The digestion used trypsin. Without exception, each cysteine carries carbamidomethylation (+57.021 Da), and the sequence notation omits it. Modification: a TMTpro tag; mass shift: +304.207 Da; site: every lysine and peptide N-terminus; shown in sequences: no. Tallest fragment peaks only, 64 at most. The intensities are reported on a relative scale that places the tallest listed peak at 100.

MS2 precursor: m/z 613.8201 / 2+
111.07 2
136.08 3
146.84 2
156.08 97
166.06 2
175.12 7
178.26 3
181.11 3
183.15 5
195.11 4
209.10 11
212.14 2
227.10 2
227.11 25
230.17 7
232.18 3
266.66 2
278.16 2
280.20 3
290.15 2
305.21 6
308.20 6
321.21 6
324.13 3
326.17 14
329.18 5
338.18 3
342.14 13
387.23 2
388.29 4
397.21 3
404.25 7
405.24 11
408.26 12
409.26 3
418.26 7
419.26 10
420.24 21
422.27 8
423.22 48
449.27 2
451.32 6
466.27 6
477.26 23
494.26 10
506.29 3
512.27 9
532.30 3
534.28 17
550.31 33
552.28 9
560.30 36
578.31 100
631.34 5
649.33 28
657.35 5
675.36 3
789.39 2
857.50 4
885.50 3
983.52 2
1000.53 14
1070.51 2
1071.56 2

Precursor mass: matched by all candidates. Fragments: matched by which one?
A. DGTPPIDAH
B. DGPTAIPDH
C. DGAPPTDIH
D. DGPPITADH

A fits best. Matches (b and y ions) = 12 for A, 6 for B, 4 for C and 6 for D.

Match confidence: 0.99
Annotation: y1 at 156.08 | y2 at 227.11 | y3 at 342.14 | y5 at 552.28 | y6 at 649.33 | b1 at 420.24 | b2 at 477.26 | b3 at 578.31 | b4 at 675.36 | b6 at 885.50 | b7 at 1000.53 | b8 at 1071.56 | y2-H2O at 209.10 | y3-H2O at 324.13 | y8-H2O at 789.39 | b3-H2O at 560.30 | b4-H2O at 657.35 | a2 at 449.27 | a3 at 550.31 | a6 at 857.50 | int PP at 195.11 | int PPI at 308.20 | int PID at 326.17 | int PIDA at 397.21 | int PPID at 423.22 | int PPIDA at 494.26 | whole tag at 305.21